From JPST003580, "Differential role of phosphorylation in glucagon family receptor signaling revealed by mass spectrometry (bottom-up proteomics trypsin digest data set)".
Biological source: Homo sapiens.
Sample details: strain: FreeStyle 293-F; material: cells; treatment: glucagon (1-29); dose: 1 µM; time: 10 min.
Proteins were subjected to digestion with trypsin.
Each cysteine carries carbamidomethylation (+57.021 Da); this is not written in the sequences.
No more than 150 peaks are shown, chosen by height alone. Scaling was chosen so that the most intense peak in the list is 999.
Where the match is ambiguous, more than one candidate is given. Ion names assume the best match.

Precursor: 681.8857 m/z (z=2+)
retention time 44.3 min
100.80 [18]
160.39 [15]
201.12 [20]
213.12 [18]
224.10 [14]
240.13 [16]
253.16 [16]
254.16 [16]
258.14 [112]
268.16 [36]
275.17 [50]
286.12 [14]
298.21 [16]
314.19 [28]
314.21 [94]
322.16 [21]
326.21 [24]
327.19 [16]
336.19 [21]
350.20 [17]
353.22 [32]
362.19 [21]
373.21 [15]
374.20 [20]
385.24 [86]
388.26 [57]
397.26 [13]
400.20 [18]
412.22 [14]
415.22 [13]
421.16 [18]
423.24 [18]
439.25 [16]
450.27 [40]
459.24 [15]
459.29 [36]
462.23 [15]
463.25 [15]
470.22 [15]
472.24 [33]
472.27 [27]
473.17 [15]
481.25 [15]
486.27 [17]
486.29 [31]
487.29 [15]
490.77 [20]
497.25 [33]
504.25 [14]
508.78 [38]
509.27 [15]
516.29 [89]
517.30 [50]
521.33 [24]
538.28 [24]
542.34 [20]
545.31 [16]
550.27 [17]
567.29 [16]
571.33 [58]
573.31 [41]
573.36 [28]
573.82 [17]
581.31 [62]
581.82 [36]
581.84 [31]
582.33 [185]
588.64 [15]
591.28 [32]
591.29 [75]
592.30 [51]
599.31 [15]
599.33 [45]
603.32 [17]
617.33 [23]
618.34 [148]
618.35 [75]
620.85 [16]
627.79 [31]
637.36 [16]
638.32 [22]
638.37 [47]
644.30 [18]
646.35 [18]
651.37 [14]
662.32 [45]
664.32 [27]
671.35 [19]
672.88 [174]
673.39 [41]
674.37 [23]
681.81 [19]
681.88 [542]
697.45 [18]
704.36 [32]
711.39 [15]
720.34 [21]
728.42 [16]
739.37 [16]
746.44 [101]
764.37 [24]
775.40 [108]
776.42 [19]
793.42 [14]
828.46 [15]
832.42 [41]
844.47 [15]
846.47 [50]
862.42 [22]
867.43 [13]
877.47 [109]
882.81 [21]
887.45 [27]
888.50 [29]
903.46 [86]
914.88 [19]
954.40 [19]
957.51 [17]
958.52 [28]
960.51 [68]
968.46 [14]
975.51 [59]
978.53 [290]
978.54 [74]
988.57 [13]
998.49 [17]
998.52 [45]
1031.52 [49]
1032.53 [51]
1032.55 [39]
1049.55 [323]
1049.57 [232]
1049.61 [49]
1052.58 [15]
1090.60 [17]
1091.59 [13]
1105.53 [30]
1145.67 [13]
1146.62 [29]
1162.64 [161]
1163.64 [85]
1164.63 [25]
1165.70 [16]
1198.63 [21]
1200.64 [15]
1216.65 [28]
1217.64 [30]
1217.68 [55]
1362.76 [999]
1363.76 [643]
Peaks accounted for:
ion	m/z
y2-NH3	258.14
y2	275.17
internal LLA	298.21
b3	314.21
b7++	373.21
b4	385.24
y3	388.26
b8-NH3++	415.22
y7++	439.25
internal TMKT	462.23
y8-NH3++	481.25
b5	486.29
b5 isotope	487.29
y9-H2O++	516.29
y10-NH3++	573.31
y10++	581.82
b6-H2O	599.33
b6	617.33
y5	618.34
y11++	638.37
precursor-H2O++	672.88
precursor++	681.88
y6-H2O	728.42
y6	746.44
b8-H2O	828.46
b8	846.47
y7	877.47
b9-H2O	957.51
y8-H2O	960.51
b9	975.51
y8	978.53
y9-NH3	1032.53
y9	1049.57
y10	1162.64
y10 isotope	1163.64
b11-H2O	1198.63
b11	1216.65
precursor	1362.76
precursor isotope	1363.76
Candidate sequences: {"SLLATMKTELQK": 0.99}
Formula: C59H107N15O19S
Calculated monoisotopic mass: 1361.7588 Da
Error: -1.5 ppm
Share of listed intensity explained: 58%
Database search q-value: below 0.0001
From protein: Desmoplakin (DSP, P15924)
Location: 823-834
Neutral mass: 1361.757 Da
Residues the ladder does not order: none